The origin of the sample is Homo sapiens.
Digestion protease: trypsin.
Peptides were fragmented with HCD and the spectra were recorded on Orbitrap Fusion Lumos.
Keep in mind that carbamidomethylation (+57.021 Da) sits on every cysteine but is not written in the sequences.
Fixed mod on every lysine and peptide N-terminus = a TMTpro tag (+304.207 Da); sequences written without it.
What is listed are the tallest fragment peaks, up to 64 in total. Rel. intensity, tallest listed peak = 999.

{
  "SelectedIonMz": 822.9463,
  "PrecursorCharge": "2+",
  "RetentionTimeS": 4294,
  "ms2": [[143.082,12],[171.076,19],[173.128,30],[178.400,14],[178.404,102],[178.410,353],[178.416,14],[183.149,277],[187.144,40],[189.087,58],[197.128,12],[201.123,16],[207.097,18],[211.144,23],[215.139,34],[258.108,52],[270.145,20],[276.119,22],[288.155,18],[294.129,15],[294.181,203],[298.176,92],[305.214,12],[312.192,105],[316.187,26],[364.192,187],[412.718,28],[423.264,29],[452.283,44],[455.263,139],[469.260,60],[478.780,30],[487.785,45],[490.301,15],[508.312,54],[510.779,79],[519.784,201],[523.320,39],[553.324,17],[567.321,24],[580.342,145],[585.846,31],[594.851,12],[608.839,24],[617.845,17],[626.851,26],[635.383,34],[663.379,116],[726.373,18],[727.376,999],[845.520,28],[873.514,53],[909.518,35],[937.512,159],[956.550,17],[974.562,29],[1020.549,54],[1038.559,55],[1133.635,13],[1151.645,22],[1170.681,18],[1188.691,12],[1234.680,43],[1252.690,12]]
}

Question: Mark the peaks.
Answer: 207.097 y2; 294.129 y3; 452.283 b1; 523.320 b2; 580.342 b3; 727.376 b4; 937.512 b6; 1038.559 b7; 1151.645 b8; 1252.690 b9; 189.087 y2-H2O; 276.119 y3-H2O; 663.379 b4-CH4SO; 873.514 b6-CH4SO; 974.562 b7-CH4SO; 1020.549 b7-H2O; 1133.635 b8-H2O; 1188.691 b9-CH4SO; 1234.680 b9-H2O; 909.518 a6; 270.145 internal TVS-H2O; 288.155 internal TVS; 294.181 internal PIT-H2O; 298.176 internal TLT-H2O; 312.192 internal PIT; 316.187 internal TLT; 305.214 cleaved tag

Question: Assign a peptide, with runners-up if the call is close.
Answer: FAGM[Oxidation]PITLTVSTS
ID confidence: 99%